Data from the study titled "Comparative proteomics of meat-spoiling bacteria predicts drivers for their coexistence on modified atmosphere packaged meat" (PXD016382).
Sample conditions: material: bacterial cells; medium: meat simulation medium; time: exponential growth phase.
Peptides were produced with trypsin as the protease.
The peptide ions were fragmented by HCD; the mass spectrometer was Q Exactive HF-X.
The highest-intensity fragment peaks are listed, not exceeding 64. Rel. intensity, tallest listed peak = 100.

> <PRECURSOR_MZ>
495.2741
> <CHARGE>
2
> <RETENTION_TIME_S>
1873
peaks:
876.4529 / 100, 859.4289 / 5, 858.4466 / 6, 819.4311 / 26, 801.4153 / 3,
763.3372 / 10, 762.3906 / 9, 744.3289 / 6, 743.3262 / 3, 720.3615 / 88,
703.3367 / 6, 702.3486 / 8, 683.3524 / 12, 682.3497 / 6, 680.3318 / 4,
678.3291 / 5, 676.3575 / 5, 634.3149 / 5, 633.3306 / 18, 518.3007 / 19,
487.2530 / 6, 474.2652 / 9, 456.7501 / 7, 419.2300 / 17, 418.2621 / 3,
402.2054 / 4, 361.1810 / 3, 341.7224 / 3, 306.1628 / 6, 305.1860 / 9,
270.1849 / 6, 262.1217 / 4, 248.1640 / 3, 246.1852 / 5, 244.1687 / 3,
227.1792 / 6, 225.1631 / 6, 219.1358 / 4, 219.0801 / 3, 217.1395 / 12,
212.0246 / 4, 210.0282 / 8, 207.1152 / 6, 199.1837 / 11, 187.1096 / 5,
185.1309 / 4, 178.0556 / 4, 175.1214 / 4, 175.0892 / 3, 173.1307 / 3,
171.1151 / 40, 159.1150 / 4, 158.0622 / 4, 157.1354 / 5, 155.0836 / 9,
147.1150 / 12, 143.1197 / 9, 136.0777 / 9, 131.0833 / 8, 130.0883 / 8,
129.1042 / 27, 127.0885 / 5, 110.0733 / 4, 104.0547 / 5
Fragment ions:
147.1150  y1+
248.1640  y2+
305.1860  y3+
419.2300  y4+
518.3007  y5+
633.3306  y6+
720.3615  y7+
819.4311  y8+
876.4529  y9+
171.1151  b2+
270.1849  b3+
129.1042  y1-H2O+
130.0883  y1-NH3+
402.2054  y4-NH3+
702.3486  y7-H2O+
703.3367  y7-NH3+
801.4153  y8-H2O+
858.4466  y9-H2O+
859.4289  y9-NH3+
143.1197  a2+
159.1150  int. VS-CO
187.1096  int. VS
Assignment: IGVSDVNGTK [very strong]
Theoretical neutral mass: 988.5189 Da | Precursor error: +14.9 ppm | Explained intensity: 63% | Taxon: Carnobacterium maltaromaticum